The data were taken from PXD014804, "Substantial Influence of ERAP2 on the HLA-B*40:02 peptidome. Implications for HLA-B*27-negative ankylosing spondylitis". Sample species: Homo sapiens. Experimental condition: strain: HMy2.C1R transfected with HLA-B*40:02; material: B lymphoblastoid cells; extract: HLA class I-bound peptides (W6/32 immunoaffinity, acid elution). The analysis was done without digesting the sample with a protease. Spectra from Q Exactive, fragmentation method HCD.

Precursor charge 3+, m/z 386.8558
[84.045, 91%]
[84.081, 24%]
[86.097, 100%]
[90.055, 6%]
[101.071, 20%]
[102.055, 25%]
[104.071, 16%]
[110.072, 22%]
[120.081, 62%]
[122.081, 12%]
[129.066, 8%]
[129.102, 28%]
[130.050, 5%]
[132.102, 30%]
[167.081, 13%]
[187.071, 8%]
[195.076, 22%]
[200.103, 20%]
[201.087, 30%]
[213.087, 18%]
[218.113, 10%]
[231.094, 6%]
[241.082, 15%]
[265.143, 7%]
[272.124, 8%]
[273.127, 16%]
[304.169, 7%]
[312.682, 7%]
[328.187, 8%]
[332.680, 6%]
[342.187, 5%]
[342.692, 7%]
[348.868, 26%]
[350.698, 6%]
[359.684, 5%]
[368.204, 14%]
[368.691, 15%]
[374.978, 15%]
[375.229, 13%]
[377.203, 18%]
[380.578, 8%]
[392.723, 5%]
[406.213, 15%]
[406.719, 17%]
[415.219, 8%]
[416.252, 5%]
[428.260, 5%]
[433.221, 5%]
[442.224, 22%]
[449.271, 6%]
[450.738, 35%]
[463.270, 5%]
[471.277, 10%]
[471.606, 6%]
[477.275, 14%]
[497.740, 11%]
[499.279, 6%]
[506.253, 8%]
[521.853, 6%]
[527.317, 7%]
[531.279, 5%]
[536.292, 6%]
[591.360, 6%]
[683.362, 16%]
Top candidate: EEFERIHQA
How sure: very strong, 99%
Mods: none | Theoretical neutral mass: 1157.5465 Da | Explained intensity: 53% | Bond coverage: 5 of 8 | Species: Homo sapiens | Observed mass: 1157.546 Da
Peak identities: 86.10 [imm(L/I)]; 84.05 [imm(E-H2O)]; 120.08 [imm(F)]; 450.74 [y(7)++]; 201.09 [y(2)-NH3]; 102.06 [a(1)]; 442.22 [y(7)-NH3++]; 110.07 [imm(H)]; 101.07 [imm(Q)]; 200.10 [y(2)-H2O]; 377.20 [y(6)++]; 368.69 [y(6)-NH3++]; 241.08 [b(2)-H2O]; 218.11 [y(2)]; 506.25 [y(8)-H2O++]; 312.68 [y(5)++]; 304.17 [y(5)-NH3++]; 536.29 [internal ERIH]; 231.09 [a(2)]; 90.06 [y(1)]; 433.22 [internal FER]